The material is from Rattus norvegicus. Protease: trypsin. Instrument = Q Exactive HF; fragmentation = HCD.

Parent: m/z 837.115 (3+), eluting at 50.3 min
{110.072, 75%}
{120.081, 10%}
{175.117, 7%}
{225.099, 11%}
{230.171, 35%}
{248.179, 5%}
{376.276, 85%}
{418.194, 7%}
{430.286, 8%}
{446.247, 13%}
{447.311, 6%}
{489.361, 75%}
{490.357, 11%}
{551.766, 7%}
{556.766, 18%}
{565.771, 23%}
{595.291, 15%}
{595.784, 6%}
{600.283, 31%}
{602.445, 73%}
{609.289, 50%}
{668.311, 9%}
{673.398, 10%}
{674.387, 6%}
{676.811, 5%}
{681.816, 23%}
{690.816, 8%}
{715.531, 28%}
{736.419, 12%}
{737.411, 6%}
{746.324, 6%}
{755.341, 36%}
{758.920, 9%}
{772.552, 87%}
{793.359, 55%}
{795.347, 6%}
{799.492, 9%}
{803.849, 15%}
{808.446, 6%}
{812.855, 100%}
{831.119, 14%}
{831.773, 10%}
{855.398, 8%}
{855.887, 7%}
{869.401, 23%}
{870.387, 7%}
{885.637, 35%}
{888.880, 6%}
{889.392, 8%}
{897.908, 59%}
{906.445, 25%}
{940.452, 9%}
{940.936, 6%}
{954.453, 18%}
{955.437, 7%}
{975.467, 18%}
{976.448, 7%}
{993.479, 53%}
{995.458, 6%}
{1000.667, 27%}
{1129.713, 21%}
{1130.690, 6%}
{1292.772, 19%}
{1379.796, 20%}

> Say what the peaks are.
y1 +K(tmt) 376.28
y2 +L 489.36
y3 +L 602.45
y4 +L 715.53
y5 +G 772.55
y6 +L 885.64
y7 +D 1000.67
y8 +E 1129.71
y9 +Y 1292.77
y10 +S 1379.80
b2 +(tmt)-TD 446.25
b5 +MTD 793.36
b6 +I 906.45
b7 +S 993.48
b8^2 +H 565.77
b9^2 +S 609.29
b10^2 +Y 690.82
b11^2 +E 755.34
b12^2 +D 812.86
b13^2 +L 869.40
b14^2 +G 897.91
b15^2 +L 954.45
b7-H2O 975.47
b8-H2O^2 556.77
b9-H2O^2 600.28
b10-H2O^2 681.82
b12-H2O^2 803.85
p-H2O^3 831.12
internal SH 225.10
immonium H 110.07
tag ion 230.17

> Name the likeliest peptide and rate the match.
(tmt)-TDMTDISHSYEDLGLLLK(tmt) [99%]

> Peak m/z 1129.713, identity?
The ion observed at m/z 1129.713 is y8. It represents the last 8 residues (EDLGLLLK), charge 1+.

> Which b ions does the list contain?
b2, b5, b6, b7, b8, b9, b10, b11, b12, b13, b14 and b15.

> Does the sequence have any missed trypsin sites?
No site was missed.

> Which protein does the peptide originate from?
Dystonin (Dst, A0A8I5ZQD4), residues 4578 to 4595; number of other genes with the same peptide: 1.